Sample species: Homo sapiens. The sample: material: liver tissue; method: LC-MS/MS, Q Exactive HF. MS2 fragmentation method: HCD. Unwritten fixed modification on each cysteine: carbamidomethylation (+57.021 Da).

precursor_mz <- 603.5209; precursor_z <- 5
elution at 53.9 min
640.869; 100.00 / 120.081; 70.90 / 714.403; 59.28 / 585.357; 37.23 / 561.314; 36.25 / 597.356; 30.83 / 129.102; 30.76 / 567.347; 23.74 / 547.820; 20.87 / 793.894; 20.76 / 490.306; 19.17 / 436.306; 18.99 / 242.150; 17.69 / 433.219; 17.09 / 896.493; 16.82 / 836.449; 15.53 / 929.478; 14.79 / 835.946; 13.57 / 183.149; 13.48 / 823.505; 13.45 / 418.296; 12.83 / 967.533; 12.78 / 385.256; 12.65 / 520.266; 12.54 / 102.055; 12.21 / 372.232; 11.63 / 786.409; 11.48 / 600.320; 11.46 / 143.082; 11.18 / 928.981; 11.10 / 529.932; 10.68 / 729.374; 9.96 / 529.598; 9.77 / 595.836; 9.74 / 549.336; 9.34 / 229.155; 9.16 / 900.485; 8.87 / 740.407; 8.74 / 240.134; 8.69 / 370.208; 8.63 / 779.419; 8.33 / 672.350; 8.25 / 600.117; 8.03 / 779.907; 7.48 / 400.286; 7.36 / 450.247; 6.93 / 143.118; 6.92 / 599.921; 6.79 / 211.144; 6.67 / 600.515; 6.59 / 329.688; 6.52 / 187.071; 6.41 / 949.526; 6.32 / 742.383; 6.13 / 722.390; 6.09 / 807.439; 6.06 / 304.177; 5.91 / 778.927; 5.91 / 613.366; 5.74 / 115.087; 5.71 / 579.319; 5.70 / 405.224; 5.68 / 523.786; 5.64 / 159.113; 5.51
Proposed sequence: RFEKPLEEKGEGGEFSVDRPIIDRPI
Confidence in the match: 0.99
Formula: C134H213N37O42; Calculated monoisotopic mass: 3012.5669 Da; Precursor error: +0.4 ppm; Source protein: SERPINE1 mRNA-binding protein 1 (SERBP1, Q8NC51); Location: 137-162; Organism: Homo sapiens; Order taken from the database: R1-F2, L6-K9, G10-E11, P20-I21, I22-D23, P25-I26
Fragment matches:
m/z 102.055: E immonium
m/z 120.081: F immonium
m/z 187.071: internal-GE
m/z 211.144: y2-18
m/z 229.155: y2
m/z 304.177: b2
m/z 329.688: b5^2+
m/z 385.256: y3
m/z 405.224: a3
m/z 433.219: b3
m/z 490.306: y8^2+
m/z 529.598: b14^3+
m/z 529.932: b14^3+ isotope
m/z 547.820: y9^2+
m/z 561.314: b4
m/z 579.319: b9^2+
m/z 597.356: y10^2+
m/z 599.921: precursor-18^5+
m/z 600.117: precursor-17^5+
m/z 600.320: precursor-17^5+ isotope
m/z 600.515: precursor-17^5+ 2nd isotope
m/z 613.366: y5
m/z 640.869: y11^2+
m/z 672.350: b11^2+
m/z 714.403: y12^2+
m/z 729.374: b13^2+
m/z 778.927: y13^2+
m/z 793.894: b14^2+
m/z 807.439: y14^2+
m/z 823.505: y7
m/z 835.946: y15^2+
m/z 836.449: y15^2+ isotope
m/z 928.981: y17^2+
m/z 929.478: y17^2+ isotope